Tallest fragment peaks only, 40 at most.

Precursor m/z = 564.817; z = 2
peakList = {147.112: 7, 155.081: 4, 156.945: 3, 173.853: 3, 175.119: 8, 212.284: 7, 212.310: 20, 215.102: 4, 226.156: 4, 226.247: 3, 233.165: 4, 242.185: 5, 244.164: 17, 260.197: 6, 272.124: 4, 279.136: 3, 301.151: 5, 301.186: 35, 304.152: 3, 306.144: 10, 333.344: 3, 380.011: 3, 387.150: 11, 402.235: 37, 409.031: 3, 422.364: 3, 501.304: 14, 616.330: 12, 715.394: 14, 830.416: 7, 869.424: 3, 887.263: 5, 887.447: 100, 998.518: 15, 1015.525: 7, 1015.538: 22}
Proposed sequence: IKGDVDVTGPK [95%]
Mods: none
Chemical formula: C49H85N13O17
Intensity explained: 78%
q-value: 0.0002
Order not shown by the fragments: none
Peaks accounted for: 887.447 (y9+); 402.235 (y4+); 301.186 (y3+); 1015.538 (y10+); 244.164 (y2+); 998.518 (y10-NH3+); 715.394 (y7+); 501.304 (y5+); 616.330 (y6+); 387.150 (internal-GDVD); 830.416 (y8+); 147.112 (y1+); 242.185 (b2+); 301.151 (internal-KGD); 226.156 (y2-H2O+); 155.081 (internal-GP); 215.102 (internal-DV); 272.124 (internal-GDV); 869.424 (y9-H2O+)

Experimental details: organism=Homo sapiens. Peptides were generated by digestion with trypsin. The experiment used Q Exactive HF as its mass spectrometer. The software merged each recognised isotope cluster into one peak at charge 1.